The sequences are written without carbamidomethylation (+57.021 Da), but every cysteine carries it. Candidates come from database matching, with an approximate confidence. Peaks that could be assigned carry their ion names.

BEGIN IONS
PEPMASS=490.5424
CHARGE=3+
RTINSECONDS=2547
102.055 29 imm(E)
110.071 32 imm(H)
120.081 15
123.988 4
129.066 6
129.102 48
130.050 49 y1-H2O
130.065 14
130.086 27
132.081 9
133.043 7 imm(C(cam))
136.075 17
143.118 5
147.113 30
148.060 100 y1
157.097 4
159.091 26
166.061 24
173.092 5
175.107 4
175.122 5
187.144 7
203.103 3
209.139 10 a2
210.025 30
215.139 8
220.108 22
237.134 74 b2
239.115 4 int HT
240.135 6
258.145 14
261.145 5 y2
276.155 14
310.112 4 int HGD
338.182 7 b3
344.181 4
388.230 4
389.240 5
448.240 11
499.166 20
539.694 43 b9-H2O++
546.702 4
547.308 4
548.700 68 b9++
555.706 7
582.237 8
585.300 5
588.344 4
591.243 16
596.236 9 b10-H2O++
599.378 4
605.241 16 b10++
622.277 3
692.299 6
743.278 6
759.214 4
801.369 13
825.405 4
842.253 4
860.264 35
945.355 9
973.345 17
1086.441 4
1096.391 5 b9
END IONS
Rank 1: VHTECCHGDLLE
Reliability: likely, 75%

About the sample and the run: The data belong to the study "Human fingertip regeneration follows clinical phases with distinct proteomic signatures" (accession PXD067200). Origin (species): Homo sapiens. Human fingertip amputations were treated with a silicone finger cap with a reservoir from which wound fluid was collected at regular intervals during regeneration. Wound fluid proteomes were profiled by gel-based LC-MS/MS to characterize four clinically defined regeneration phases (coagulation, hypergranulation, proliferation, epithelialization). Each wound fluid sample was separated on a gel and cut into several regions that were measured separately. Sample conditions: material: wound fluid; clinical group: fingertip amputation wound; treatment: silicone finger cap. The peptides come from proteins digested with trypsin. Spectrometer: Q Exactive HF.